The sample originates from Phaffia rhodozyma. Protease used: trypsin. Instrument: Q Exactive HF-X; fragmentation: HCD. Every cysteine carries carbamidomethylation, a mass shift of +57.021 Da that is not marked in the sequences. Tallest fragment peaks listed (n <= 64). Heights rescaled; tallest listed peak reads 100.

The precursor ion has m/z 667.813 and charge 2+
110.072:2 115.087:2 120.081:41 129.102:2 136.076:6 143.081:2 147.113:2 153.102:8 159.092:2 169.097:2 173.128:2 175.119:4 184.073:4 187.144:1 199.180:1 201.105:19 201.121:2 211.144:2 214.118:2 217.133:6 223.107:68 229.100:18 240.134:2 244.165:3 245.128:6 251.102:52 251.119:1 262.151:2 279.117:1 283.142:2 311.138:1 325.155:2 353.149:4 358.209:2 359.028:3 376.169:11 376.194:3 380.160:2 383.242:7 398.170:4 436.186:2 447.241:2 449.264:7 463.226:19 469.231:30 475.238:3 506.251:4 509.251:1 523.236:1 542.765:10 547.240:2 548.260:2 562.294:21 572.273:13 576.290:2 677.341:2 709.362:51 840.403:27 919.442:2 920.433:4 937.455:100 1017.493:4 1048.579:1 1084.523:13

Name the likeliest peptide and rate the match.
SYFPMFVSNSR
Chance of being right: 99%
Other contenders: -

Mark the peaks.
120.081 (Imm-F), 136.076 (Imm-Y), 175.119 (y1), 201.105 (int(PM-CO)), 217.133 (int(FP-CO)), 223.107 (a2), 229.100 (int(PM)), 245.128 (int(FP)), 251.102 (b2), 251.119 (int(MF-CO)), 262.151 (y2), 279.117 (int(MF)), 283.142 (int(YF-CO)), 311.138 (int(YF)), 376.169 (int(FPM)), 376.194 (y3), 380.160 (b3-H2O), 398.170 (b3), 463.226 (y4), 469.231 (y8++), 475.238 (int(PMFV)), 523.236 (int(FPMF)), 542.765 (y9++), 562.294 (y5), 709.362 (y6), 840.403 (y7), 919.442 (y8-H2O), 920.433 (y8-NH3), 937.455 (y8), 1084.523 (y9)

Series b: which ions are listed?
b2 and b3.

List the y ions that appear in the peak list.
y1, y2, y3, y4, y5, y6, y7, y8 and y9.